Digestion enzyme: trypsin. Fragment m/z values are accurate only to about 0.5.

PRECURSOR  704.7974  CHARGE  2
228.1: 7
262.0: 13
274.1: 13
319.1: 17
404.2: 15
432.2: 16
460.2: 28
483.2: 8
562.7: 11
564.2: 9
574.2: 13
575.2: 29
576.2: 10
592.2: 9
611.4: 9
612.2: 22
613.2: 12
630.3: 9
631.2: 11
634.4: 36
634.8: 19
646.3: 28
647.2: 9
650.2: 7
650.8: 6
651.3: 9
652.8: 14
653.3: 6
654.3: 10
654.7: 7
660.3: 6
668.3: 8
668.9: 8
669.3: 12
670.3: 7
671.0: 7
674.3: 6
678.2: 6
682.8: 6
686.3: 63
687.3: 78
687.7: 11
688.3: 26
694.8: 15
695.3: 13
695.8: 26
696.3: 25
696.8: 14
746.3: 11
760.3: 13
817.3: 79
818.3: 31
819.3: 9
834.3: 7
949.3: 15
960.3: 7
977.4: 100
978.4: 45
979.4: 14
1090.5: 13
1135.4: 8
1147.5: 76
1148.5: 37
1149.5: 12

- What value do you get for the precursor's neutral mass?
  Multiplying (m/z − 1.00728) by 2 gives a neutral mass of 1407.580 Da.

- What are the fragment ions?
  977.4 y9; 817.3 y8; 1147.5 y11; 978.4 y9 13C; 1148.5 y11 13C; 818.3 y8 13C; 575.2 y5; 460.2 y4; 646.3 y6; 695.8 prec-H2O^2; 319.1 b3; 432.2 b4; 404.2 a4; 949.3 b9; 760.3 y7; 262.0 b2; 274.1 y2; 574.2 b5-H2O; 1090.5 y10; 631.2 b6-H2O; 746.3 b7-NH3; 576.2 y5 13C; 654.3 y12^2; 592.2 b5; 564.2 a5; 647.2 y6 13C; 1135.4 b11; 960.3 y9-NH3; 834.3 b8

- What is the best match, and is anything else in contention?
  TC(+57.02)GLC(+57.02)GNADGEVR (confidence 0.99)

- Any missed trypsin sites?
  Zero missed sites.